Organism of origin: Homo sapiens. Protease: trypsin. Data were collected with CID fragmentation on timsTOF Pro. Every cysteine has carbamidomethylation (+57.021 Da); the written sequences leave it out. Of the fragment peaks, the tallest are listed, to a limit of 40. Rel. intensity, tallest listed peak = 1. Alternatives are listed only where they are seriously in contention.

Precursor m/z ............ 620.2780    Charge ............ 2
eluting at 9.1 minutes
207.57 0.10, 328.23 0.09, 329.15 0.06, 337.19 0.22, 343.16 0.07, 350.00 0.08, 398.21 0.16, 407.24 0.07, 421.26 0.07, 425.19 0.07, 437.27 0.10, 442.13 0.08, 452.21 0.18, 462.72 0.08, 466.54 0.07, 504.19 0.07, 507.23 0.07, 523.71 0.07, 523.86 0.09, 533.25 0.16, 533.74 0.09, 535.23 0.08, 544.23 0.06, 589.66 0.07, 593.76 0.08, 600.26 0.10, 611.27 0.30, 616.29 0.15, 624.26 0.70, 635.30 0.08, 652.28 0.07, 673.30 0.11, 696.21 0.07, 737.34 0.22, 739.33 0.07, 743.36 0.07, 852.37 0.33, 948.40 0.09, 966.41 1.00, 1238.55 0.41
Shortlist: {"SSVNDIGDDW(+3.99)K": "strong, 90%"}
Chemical formula: C51H78N14O22 | Monoisotopic mass: 1238.5415 Da | Share of listed intensity explained: 57% | Organism: Gallus gallus
Peak assignments: 966.41: y8, 624.26: y5, 852.37: y7, 611.27: parent-H2O^2, 737.34: y6, 337.19: y2, 452.21: y3, 533.25: y9^2, 616.29: b6, 948.40: y8-H2O, 343.16: NDI internal, 329.15: VND internal